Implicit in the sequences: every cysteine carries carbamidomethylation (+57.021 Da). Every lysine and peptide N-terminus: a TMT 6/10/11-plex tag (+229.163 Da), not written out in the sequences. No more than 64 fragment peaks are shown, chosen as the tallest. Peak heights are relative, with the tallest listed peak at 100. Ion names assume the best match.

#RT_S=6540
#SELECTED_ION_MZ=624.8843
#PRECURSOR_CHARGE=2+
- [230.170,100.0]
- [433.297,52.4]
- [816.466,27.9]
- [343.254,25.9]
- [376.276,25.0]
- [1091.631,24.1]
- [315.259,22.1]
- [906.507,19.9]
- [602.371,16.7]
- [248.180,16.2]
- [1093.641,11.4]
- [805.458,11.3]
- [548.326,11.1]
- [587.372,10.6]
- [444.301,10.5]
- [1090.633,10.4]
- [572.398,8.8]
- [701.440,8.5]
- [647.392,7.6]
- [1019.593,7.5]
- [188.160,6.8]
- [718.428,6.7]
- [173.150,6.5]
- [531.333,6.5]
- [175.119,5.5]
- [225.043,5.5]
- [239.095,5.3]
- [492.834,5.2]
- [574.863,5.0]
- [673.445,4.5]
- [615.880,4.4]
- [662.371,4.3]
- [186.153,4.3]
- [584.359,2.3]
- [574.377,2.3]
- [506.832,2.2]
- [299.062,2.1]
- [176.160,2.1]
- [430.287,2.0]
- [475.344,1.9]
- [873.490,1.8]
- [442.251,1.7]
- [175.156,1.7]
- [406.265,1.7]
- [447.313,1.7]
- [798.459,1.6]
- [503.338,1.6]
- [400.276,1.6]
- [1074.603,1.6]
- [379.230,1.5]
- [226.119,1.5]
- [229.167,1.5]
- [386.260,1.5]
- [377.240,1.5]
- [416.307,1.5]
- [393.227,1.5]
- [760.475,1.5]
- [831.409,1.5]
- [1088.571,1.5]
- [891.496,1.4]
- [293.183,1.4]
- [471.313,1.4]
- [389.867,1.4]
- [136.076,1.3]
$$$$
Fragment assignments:
376.28: y1 +K
433.30: y2 +G
548.33: y3 +D
647.39: y4 +V
718.43: y5 +A
805.46: y6 +S
906.51: y7 +T
343.25: b1 +I
444.30: b2 +T
531.33: b3 +S
602.37: b4 +A
701.44: b5 +V
816.47: b6 +D
873.49: b7 +G
584.36: b4-H2O
798.46: b6-H2O
315.26: a1
416.31: a2
503.34: a3
574.38: a4
673.45: a5
615.88: precursor-H2O²⁺
230.17: tag ion
Likeliest peptide: ITSAVDGK
P(correct): 0.99
Mods: only the fixed ones
Elemental formula: C49[13C]8H99N11[15N]2O17
Calculated mass: 1247.7491 Da
Error: +4.0 ppm
Bond coverage: 7 of 7
Protein: Erbin (ERBIN, Q96RT1)
Location: 901-908
Protein's organism: Homo sapiens
Residues the ladder does not order: none

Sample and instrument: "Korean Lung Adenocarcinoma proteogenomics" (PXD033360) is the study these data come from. Organism: Homo sapiens. The sample: material: lung tissue; clinical group: never-smoker lung adenocarcinoma without EGFR or ALK alteration; extract: tryptic peptides, high-pH reversed-phase fraction, global proteome; fraction: 3. Protease: trypsin. Fragmentation by HCD; spectra measured on Q Exactive.